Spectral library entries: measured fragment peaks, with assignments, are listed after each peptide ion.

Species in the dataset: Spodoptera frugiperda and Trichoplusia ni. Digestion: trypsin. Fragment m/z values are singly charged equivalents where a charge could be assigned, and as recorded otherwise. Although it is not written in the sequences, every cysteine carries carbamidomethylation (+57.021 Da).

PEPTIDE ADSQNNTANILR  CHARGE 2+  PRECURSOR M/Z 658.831
110.071 54
129.102 76
130.086 30
136.076 24
141.066 25
147.113 44
158.092 11 y1-NH3
159.076 19 a2
175.119 81 y1
181.061 14
187.071 46 b2
188.103 13 SQ-CO internal
198.087 23 SQ-H2O internal
201.123 23
212.102 16
216.097 62 SQ internal
218.150 27
244.165 21
256.092 11 b3-H2O
273.118 26
283.175 13
288.203 46 y2
311.171 11
313.114 11
384.152 13 b4-H2O
401.286 21 y3
495.745 18
515.330 34 y4
530.258 15
586.366 62 y5
687.413 55 y6
714.377 18
784.433 17 y7-NH3
801.456 56 y7
898.473 38 y8-NH3
915.498 100 y8
970.417 11
987.509 13
990.482 11
1316.621 13
Estimated confidence: very high

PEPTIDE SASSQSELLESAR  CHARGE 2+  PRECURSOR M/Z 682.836
110.072 12
120.081 8
129.066 6
129.102 22
130.086 10
131.082 50 a2
136.076 33
147.076 8 SS-CO internal
147.113 18
157.061 11 SS-H2O internal
159.076 57 b2
175.071 12 SS internal
175.119 25 y1
198.087 8 SQ-H2O internal
199.071 7
207.113 24
216.098 15 SQ internal
228.098 15 b3-H2O
246.109 16 b3
246.157 7 y2
256.129 8
274.140 8
285.119 9 SSQ-H2O internal
303.130 7 SSQ internal
310.176 12
315.130 11 b4-H2O
333.188 33 y3
462.231 34 y4
575.314 39 y5
688.398 42 y6
817.441 35 y7
904.473 100 y8
920.568 21
1014.521 14 y9-H2O
1015.508 16 y9-NH3
1017.623 11
1032.532 25 y9
1101.551 7 y10-H2O
1119.564 27 y10
1206.595 24 y11
Estimated confidence: very high

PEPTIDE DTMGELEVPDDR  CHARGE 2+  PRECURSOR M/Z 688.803
120.081 13
136.076 5
144.066 11
157.134 5
158.092 7 y1-NH3
175.119 58 y1
183.149 13
185.129 6
187.072 11 GE internal
189.069 11 MG internal
189.087 25 a2
199.071 15 b2-H2O
205.101 6 TM-CO internal
211.144 6
217.082 30 b2
233.096 5 TM internal
243.134 11 EL internal
262.119 7
274.084 8
290.146 100 y2
300.154 9 GEL internal
318.112 21 MGE internal
330.112 16 b3-H2O
339.203 8
405.138 8
429.201 5 GELE internal
442.192 6
485.199 18 y4-NH3
502.226 68 y4
516.173 5 b5-H2O
534.186 6 b5
601.295 45 y5
712.324 8 y6-H2O
730.337 44 y6
802.442 37
843.421 48 y7
972.463 13 y8
1029.485 53 y9
1045.527 5
1160.527 11 y10
Estimated confidence: very high